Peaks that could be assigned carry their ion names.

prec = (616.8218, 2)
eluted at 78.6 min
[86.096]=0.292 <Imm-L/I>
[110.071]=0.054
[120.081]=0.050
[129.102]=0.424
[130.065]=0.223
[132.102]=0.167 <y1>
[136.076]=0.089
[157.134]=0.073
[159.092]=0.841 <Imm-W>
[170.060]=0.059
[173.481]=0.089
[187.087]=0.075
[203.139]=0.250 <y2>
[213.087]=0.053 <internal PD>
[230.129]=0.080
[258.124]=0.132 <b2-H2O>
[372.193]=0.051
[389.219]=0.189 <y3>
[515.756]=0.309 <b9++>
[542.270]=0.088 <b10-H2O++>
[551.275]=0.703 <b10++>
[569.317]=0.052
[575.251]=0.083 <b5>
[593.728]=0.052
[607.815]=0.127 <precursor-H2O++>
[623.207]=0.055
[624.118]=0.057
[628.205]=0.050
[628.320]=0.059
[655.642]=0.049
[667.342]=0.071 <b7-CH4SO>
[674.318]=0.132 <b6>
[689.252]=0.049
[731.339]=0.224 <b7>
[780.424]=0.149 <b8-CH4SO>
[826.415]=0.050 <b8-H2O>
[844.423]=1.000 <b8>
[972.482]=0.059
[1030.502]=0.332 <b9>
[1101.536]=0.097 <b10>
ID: KM[Oxidation]SPDVGIWAI (confidence 0.99)
Theoretical neutral mass: 1231.6271 Da
Share of listed intensity explained: 75%
Protein: E3 ubiquitin-protein ligase TRIM4 (TRIM4, Q9C037)
Location: 409-419
Precursor neutral mass: 1231.629 Da

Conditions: Sample species: Homo sapiens. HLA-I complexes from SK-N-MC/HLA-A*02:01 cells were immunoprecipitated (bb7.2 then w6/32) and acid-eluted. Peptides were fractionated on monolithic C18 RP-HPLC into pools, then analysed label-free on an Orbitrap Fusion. The sample: run type: fraction series; strain: SK-N-MC expressing HLA-A*02:01; material: cells; health: Ewing sarcoma; treatment: interferon gamma; dose: 100 IU/mL; time: 24 h; extract: HLA class I peptides (bb7.2 immunoprecipitation); fraction: 3. The spectra come from peptides that were not subjected to protease digestion. Fragment spectra were generated by HCD and measured on Orbitrap Fusion.